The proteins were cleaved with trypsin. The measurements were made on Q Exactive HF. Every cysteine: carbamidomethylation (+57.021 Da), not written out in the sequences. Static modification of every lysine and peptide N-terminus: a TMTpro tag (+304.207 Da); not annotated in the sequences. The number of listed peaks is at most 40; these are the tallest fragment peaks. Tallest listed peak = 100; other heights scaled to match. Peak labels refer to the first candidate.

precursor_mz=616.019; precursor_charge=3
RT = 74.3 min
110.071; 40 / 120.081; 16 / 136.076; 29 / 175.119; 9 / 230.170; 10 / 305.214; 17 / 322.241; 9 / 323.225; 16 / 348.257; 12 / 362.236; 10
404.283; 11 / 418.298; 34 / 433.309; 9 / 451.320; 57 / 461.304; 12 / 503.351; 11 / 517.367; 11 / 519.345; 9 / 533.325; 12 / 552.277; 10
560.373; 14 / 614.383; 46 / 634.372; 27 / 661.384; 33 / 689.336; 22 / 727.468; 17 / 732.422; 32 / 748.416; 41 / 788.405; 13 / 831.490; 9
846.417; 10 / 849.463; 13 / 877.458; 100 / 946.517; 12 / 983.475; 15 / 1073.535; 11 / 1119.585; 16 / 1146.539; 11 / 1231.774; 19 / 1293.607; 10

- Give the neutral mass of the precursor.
  First m/z − 1.00728, then × 3: 1845.035 Da.

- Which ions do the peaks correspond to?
  y1 (451.320); y2 (614.383); y3 (727.468); b1 (418.298); b2 (519.345); b3 (634.372); b4 (748.416); b5 (877.458); b7 (1119.585); y1-H2O (433.309); a5 (849.463); imm(Y) (136.076); cleaved tag (305.214)

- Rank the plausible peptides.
  ITDNELELYK - 99%

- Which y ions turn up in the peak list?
  y1, y2 and y3.

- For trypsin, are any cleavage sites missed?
  Count: 0.

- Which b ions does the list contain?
  b1, b2, b3, b4, b5 and b7.

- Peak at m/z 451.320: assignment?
  The ion y1 accounts for m/z 451.320: the last residue (K), charge 1+.